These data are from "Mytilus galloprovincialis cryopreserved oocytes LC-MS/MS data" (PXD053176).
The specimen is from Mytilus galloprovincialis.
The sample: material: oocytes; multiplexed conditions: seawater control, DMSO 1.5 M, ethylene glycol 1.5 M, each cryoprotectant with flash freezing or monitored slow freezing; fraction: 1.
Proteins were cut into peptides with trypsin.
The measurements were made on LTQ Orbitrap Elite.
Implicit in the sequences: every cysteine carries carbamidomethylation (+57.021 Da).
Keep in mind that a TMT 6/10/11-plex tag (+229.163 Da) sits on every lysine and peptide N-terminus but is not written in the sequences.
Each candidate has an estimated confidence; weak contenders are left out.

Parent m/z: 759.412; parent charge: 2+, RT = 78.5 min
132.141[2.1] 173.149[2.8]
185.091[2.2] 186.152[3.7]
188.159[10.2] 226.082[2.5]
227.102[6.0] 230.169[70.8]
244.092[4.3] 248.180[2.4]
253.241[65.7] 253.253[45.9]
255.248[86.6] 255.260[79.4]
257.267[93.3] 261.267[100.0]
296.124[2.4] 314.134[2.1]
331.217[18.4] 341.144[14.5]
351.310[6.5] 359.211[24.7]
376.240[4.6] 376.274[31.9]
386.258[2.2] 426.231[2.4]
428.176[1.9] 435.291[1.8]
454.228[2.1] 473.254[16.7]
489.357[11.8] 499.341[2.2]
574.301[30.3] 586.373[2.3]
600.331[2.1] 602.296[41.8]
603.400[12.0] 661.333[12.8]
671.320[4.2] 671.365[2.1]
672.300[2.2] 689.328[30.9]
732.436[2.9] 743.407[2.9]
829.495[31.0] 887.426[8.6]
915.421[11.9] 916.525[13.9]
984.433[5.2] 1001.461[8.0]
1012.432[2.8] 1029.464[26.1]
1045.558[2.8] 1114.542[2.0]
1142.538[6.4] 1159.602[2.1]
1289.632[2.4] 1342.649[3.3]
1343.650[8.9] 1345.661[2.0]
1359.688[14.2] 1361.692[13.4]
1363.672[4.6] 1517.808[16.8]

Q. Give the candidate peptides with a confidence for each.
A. ENESPENIK (confidence 99%)

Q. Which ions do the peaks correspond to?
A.
- 376.274: y1+
- 489.357: y2+
- 603.400: y3+
- 732.436: y4+
- 829.495: y5+
- 916.525: y6+
- 1045.558: y7+
- 1159.602: y8+
- 359.211: b1+
- 473.254: b2+
- 602.296: b3+
- 689.328: b4+
- 915.421: b6+
- 1029.464: b7+
- 1142.538: b8+
- 586.373: y3-NH3+
- 671.320: b4-H2O+
- 672.300: b4-NH3+
- 1012.432: b7-NH3+
- 331.217: a1+
- 574.301: a3+
- 661.333: a4+
- 887.426: a6+
- 1517.808: precursor+
- 296.124: ESP-H2O internal
- 314.134: ESP internal
- 341.144: PEN internal
- 428.176: NESP internal
- 454.228: PENI internal
- 230.169: cleaved tag

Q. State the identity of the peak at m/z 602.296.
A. That peak, m/z 602.296, is b3+: the first 3 residues (ENE), charge 1+.

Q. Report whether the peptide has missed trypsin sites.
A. None present.